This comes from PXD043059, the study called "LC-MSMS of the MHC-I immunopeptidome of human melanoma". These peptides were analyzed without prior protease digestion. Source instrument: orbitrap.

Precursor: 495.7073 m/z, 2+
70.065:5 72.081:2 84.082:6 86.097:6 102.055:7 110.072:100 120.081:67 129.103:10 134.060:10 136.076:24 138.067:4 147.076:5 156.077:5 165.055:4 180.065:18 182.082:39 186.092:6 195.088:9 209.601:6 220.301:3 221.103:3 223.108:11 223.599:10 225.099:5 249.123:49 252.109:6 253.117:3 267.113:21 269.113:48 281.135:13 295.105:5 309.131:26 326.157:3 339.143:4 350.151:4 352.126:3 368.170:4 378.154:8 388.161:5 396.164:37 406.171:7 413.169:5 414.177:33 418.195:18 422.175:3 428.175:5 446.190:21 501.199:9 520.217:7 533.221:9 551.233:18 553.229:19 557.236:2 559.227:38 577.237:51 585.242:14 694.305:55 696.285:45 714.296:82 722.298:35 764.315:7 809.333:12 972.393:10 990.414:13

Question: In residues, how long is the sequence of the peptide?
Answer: Peptide length = 9 residues.

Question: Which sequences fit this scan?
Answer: FEHGGGHSY 99%

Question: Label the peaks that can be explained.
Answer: Imm-H 110.072; y(7) 714.296; Imm-F 120.081; a(7) 694.305; y(6) 577.237; a(2) 249.123; y(2) 269.113; y(7)-H2O 696.285; y(1) 182.082; y(6)-H2O 559.227; b(3)-H2O 396.164; b(7) 722.298; b(3) 414.177; HGGG internal 309.131; Imm-Y 136.076; b(6) 585.242; prec 990.414; b(8) 809.333; HG internal 195.088; Imm-E 102.055; y(3) 406.171; y(5) 520.217; HGG internal 252.109; y(8)-H2O++ 413.169; HS internal 225.099; y(3)-H2O 388.161; GGHS internal 339.143; y(8)++ 422.175

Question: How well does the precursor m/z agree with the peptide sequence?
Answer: theoretical_mz=495.7068; error=+0.9 ppm.

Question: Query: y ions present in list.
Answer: y1, y2, y3, y5, y6, y7 and y8.

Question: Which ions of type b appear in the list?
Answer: b3, b6, b7 and b8.

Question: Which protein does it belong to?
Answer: Transcription factor SOX-6 (SOX6, P35712), residues 353 to 361.